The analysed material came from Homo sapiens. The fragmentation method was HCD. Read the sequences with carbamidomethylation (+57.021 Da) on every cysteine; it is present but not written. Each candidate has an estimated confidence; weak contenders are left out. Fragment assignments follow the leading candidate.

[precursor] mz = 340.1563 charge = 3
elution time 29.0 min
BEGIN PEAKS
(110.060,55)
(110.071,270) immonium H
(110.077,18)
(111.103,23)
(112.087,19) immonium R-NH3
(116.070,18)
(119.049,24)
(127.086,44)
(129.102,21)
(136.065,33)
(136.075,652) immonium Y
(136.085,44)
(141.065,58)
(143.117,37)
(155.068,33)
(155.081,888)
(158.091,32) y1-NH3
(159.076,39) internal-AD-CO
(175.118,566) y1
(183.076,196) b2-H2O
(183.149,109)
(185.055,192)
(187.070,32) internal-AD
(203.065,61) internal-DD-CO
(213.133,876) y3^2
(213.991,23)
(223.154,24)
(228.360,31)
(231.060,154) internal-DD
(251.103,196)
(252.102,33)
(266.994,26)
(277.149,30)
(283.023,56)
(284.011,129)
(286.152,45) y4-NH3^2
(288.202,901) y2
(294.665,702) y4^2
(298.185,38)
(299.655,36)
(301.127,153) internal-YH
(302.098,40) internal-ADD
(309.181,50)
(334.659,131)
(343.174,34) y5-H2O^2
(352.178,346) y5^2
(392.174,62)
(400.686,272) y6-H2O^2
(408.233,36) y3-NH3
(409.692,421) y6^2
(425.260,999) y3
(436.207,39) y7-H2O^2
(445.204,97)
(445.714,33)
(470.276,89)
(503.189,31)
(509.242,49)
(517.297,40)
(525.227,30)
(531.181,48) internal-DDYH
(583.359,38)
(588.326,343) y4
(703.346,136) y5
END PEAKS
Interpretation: EADDYHLR - confident, 99%
Monoisotopic mass: 1017.4516 Da
Precursor error: -4.4 ppm
Intensity explained: 72%
Bonds covered: 6 of 7
Source protein: Intraflagellar transport-associated protein (IFTAP, Q86VG3)
Location: 74-81
Taxon: Homo sapiens
Neutral mass: 1017.447 Da
Order not shown by the fragments: E1-A2